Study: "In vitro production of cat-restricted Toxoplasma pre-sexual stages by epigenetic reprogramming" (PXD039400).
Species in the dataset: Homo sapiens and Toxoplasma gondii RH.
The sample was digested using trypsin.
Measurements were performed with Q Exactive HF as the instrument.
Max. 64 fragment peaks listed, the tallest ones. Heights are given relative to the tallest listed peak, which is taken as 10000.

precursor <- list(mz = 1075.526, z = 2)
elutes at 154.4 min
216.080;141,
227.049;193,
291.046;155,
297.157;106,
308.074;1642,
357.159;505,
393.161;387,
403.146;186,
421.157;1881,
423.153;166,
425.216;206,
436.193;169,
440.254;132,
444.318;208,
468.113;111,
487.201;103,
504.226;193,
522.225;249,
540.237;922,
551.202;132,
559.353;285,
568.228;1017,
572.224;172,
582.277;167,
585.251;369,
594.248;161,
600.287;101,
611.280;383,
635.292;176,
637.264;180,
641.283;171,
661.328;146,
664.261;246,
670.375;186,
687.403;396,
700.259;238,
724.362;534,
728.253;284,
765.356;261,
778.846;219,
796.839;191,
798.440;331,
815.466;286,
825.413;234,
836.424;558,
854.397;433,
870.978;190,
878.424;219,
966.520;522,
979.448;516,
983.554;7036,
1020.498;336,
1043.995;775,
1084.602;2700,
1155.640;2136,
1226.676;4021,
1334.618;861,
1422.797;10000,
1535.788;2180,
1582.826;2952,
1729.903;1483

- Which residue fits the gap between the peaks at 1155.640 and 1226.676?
  The separation is 71.036, consistent with alanine (A) at residue mass 71.037.

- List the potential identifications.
  C(cam)M(ox)IFC(cam)PVAATPAQQDALLK
Probability: 0.99

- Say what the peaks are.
  297.157	int. PAQ
308.074	b2
357.159	b3-CH4SO
393.161	a3
403.146	b3-H2O
421.157	b3
425.216	int. PAQQ
440.254	int. PVAAT
444.318	y4
504.226	b4-CH4SO
568.228	b4
611.280	int. PAQQDA
664.261	b5-CH4SO
670.375	y6-NH3
687.403	y6
700.259	a5
728.253	b5
798.440	y7-NH3
815.466	y7
966.520	y9-NH3
983.554	y9
1084.602	y10
1155.640	y11
1226.676	y12
1422.797	y14
1582.826	y15
1729.903	y16